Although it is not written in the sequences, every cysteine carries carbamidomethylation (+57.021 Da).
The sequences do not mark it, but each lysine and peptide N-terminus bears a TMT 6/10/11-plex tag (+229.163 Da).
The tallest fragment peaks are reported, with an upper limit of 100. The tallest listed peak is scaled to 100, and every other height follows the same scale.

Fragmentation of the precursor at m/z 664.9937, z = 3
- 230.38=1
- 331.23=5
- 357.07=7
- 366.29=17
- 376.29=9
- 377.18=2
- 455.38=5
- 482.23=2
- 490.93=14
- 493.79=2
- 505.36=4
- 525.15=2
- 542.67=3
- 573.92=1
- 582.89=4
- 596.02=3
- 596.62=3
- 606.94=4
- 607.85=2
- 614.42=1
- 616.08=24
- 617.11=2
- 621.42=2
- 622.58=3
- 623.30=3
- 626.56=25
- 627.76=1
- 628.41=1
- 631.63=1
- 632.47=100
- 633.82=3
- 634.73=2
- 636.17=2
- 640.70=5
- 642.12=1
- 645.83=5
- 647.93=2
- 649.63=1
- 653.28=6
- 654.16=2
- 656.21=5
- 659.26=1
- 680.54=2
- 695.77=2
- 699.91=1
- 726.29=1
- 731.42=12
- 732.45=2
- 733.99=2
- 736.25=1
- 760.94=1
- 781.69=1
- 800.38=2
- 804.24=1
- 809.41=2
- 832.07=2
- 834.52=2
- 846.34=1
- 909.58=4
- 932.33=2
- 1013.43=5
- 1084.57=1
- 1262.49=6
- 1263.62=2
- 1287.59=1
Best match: TPPAANQAS[Phospho]DPEEK
Match confidence: confident, 99%
Mods: phosphorylation on S9
Chemical formula: C76[13C]8H136N19[15N]2O32P
Calculated monoisotopic mass: 1991.9607 Da
Share of listed intensity explained: 59%
Backbone bonds with an ion: 7 of 13
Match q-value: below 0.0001
Source protein: Purkinje cell protein 4-like protein 1 (Pcp4l1, Q6W8Q3)
Residues: 8-21
Organism: Mus musculus
Residues whose order the peaks leave open: P2-N6, S9-D10, P11-E12
Annotation:
376.29 → y1
505.36 → y2
731.42 → y4
366.29 → y4(2+)
1013.43 → y6
542.67 → y7(2+)
606.94 → y8(2+)
832.07 → y13(2+)
331.23 → b1
909.58 → b7
455.38 → b7(2+)
490.93 → b8(2+)
1262.49 → b10
809.41 → b13(2+)
493.79 → y7-H3PO4(2+)
582.89 → b10-H3PO4(2+)
632.47 → p-H3PO4(3+)
377.18 → y1 M+1
732.45 → y4 M+1
1263.62 → b10 M+1

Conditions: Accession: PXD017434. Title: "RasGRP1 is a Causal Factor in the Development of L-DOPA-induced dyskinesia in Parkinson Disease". Organism of origin: Mus musculus. Sample details: material: striatum; treatment: L-DOPA; extract: phosphopeptide enrichment (Fe-NTA). The digestion used trypsin. The spectra come from Orbitrap Fusion, and fragmentation was by CID. Fragment m/z values are accurate only to about 0.5.